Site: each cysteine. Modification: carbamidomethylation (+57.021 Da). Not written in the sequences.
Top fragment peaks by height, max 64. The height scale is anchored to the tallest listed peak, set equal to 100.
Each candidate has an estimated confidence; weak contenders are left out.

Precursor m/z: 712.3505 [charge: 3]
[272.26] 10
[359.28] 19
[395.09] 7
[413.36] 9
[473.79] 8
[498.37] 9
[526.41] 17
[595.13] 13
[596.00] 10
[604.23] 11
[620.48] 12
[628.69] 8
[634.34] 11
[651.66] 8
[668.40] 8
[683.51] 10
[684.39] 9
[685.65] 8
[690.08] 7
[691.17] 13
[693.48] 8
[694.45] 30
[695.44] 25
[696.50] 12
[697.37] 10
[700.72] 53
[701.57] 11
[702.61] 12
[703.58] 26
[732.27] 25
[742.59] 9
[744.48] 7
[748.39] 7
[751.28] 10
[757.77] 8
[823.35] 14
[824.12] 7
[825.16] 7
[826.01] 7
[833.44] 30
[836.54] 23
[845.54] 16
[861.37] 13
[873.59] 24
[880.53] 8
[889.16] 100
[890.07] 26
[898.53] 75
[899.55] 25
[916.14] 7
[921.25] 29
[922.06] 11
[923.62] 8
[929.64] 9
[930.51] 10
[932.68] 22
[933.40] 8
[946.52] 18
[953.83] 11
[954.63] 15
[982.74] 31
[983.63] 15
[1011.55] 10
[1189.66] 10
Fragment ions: 272.26 is y2 +PR, 359.28 is y3 +S, 604.23 is y5 +NM, 732.27 is y6 +Q, 833.44 is y7 +T, 946.52 is y8 +L, 473.79 is y8++, 694.45 is y12++, 751.28 is y13++ +N, 1011.55 is y17++, 634.34 is b5, 748.39 is b6 +N, 861.37 is b7 +L, 1189.66 is b10 +DNV, 702.61 is b12++ +LT, 823.35 is b14++ +QN, 889.16 is b15++ +M, 932.68 is b16++ +S, 742.59 is y13-H2O++, 693.48 is b12-H2O++, 923.62 is b16-H2O++
Peptide matches:
* LYDEINLDNVLTQNMSPR [99%]
Modifications: none
Elemental formula: C91H147N25O32S
Monoisotopic mass: 2134.0365 Da
Precursor error: -3.2 ppm
Matched intensity: 37%
Cleavages seen: 11 of 17
Observed mass: 2134.030 Da
Order not fixed by the main ion series: Y2-I5, D8-V10, P17-R18

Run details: Organism: Magallana gigas. Proteins were proteolysed with trypsin. Fragmentation used: CID. The fragment scans are low resolution (about ±0.5 m/z).